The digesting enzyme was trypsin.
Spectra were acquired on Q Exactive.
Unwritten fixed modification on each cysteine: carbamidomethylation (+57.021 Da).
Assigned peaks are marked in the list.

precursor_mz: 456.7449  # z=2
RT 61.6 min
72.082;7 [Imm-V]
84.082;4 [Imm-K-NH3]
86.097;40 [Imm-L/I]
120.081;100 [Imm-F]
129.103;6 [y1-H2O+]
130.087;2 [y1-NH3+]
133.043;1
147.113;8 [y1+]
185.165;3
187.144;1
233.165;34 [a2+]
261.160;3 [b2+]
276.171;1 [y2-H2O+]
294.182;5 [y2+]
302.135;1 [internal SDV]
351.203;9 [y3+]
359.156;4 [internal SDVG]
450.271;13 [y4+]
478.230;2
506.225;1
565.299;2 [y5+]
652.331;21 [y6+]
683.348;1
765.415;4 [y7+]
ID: FLSDVGFK [high, 99%]
Modified residues: none
Elemental formula: C44H65N9O12
Mass error: -0.0 ppm
Bond coverage: 7 of 7
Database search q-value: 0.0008